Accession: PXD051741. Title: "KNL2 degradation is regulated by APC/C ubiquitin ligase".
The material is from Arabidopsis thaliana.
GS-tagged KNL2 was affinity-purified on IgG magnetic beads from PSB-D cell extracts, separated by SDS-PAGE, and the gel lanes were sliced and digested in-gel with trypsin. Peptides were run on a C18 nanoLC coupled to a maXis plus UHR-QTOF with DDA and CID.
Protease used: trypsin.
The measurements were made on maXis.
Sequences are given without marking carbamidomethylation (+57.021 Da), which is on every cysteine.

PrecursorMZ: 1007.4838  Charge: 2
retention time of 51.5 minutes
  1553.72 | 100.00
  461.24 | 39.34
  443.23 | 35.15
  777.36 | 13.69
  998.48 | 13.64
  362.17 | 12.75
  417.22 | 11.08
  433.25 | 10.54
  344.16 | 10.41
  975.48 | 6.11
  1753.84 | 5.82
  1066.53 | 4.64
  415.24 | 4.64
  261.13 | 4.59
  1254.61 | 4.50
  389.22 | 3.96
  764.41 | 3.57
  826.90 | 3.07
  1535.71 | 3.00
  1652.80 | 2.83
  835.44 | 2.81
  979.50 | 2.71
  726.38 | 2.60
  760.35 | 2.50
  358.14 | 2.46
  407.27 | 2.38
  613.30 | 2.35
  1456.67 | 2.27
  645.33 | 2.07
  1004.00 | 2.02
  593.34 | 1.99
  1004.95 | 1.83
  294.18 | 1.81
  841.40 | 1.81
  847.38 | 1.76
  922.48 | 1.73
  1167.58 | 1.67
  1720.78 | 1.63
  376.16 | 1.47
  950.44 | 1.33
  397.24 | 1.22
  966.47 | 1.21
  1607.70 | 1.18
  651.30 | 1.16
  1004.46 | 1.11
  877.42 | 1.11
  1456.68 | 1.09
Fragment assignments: 294.18 [y2 +FK], 407.27 [y3 +L], 593.34 [y4 +W], 764.41 [y6 +GN], 835.44 [y7 +A], 922.48 [y8 +S], 979.50 [y9 +G], 1066.53 [y10 +S], 1167.58 [y11 +T], 1254.61 [y12 +S], 1456.67 [y14 +SD], 1553.72 [y15 +P], 777.36 [y15²⁺], 1652.80 [y16 +V], 826.90 [y16²⁺], 1753.84 [y17 +T], 877.42 [y17²⁺], 261.13 [b2 +LM(ox)], 362.17 [b3 +T], 461.24 [b4 +V], 645.33 [b6 +PS], 760.35 [b7 +D], 847.38 [b8 +S], 1607.70 [b16], 1720.78 [b17 +L], 1535.71 [y15-H2O], 344.16 [b3-H2O], 397.24 [b4-CH4SO], 443.23 [b4-H2O], 433.25 [a4], 975.48 [prec-CH4SO²⁺], 998.48 [prec-H2O²⁺]
Candidate peptides:
1. LM(ox)TVPSDSTSGSAGNWLFK: 0.99
Chemical formula: C88H136N22O30S
Mass error: +0.8 ppm
Matched intensity: 88%
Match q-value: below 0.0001
Observed mass: 2012.953 Da
Order not fixed by the main ion series: L1-M2, G14-N15, F18-K19